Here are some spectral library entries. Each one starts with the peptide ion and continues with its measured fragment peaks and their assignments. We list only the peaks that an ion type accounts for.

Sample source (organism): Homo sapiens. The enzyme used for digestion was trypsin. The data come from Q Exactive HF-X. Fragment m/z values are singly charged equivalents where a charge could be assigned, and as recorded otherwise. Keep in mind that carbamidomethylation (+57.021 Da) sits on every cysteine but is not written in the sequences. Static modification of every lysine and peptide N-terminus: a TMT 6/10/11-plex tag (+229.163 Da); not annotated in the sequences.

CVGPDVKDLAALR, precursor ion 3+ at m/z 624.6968
- 133.043:0.06 (Imm-C(cam))
- 158.092:0.10 (y1-NH3)
- 175.119:0.58 (y1)
- 230.170:1.00 (cleaved tag)
- 271.175:0.10 (y2-NH3)
- 362.206:0.18 (a1)
- 390.201:0.40 (b1)
- 461.275:0.08 (a2)
- 489.270:0.12 (b2)
- 543.361:0.55 (y5)
- 546.290:0.17 (b3)
- 758.371:0.35 (b5)
- 784.440:0.05 (PDVKD internal)
- 1114.715:0.46 (y8)
- 1329.723:0.58 (b8)
- 1383.817:0.22 (y11)
- 1442.811:0.15 (b9)
- 1482.882:0.20 (y12)
- 1485.848:0.08 (a10)
- 1513.846:0.32 (b10)
Estimated probability: 0.99